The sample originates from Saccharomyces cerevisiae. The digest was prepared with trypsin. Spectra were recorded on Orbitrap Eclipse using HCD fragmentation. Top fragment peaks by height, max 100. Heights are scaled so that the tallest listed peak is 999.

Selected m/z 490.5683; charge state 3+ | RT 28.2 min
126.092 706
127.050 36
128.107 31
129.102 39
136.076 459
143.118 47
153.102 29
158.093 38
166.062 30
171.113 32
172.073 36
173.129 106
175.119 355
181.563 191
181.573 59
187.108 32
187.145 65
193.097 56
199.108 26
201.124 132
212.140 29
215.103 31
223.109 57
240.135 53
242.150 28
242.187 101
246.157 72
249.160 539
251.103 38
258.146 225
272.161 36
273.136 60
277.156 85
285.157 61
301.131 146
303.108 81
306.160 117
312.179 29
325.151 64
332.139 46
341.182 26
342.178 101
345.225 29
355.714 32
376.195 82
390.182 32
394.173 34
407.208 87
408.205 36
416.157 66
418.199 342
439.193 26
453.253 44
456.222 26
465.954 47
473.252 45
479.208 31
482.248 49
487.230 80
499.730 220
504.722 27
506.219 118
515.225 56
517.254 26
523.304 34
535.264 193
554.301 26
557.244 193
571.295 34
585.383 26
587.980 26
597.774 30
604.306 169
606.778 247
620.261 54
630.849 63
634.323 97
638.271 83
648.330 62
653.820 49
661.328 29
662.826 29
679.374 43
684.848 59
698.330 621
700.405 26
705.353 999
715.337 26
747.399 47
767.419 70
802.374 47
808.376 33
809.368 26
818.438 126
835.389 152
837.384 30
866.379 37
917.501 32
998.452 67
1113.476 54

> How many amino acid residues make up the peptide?
The peptide is 11 residues long.

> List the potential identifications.
- SK(ac)VDYHYQTMR (confidence 99%)

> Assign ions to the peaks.
immonium K(ac)-NH3 126.09
immonium Y 136.08
immonium K(ac) 143.12
y1-NH3 158.09
y1 175.12
b2-H2O 240.14
b2 258.15
y2 306.16
y3-NH3 390.18
y3 407.21
int(DYH) 416.16
y6++ 418.20
y7++ 499.73
int(VDYH) 515.23
y4-H2O 517.25
y4 535.26
y8++ 557.24
y9-H2O++ 597.77
y9++ 606.78
y5 698.33
y6 835.39
y7 998.45
y8 1113.48